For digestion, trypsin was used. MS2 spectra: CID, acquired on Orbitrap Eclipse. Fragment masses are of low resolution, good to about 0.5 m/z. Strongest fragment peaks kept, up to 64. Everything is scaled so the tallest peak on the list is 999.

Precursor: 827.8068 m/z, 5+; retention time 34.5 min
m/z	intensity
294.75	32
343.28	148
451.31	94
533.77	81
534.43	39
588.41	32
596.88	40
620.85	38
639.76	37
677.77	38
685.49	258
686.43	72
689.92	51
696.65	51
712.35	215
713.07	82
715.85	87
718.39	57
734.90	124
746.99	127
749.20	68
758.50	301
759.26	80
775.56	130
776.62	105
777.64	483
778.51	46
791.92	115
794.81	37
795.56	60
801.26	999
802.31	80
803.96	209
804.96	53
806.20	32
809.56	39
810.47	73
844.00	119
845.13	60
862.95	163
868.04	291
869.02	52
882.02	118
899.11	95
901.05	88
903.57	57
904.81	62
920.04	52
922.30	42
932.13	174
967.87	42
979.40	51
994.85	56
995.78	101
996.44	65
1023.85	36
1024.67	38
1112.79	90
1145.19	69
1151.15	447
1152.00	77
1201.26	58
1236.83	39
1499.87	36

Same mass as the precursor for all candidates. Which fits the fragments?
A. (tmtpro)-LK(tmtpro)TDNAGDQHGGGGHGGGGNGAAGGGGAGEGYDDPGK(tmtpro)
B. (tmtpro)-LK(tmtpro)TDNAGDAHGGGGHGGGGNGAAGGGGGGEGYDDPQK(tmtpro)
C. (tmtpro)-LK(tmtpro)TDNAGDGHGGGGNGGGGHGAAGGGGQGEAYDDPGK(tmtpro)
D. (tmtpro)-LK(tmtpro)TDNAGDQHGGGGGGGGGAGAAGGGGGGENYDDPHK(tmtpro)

Candidate D. Matched b and y ions per candidate: 16 for A, 15 for B, 16 for C and 43 for D.

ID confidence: confident
Identified fragments: 294.75: y2++, 343.28: y3++, 451.31: y1, 533.77: b4++, 588.41: y2, 596.88: y7++, 685.49: y3, 686.43: y3 M+1, 689.92: y9++, 712.35: b8++, 715.85: b18+++ or y22-NH3+++, 718.39: y10++, 734.90: b19+++ or y23-NH3+++, 746.99: y11++, 758.50: b20+++, 775.56: y12++, 777.64: b21+++, 801.26: b22+++, 803.96: y13++, 844.00: b24+++, 862.95: b25+++, 868.04: y15++, 882.02: b26+++, 901.05: b27+++, 903.57: y16++, 932.13: y17++, 995.78: y19++, 1024.67: y20++, 1112.79: b33+++, 1151.15: b34+++, 1201.26: b22++, 1236.83: b23++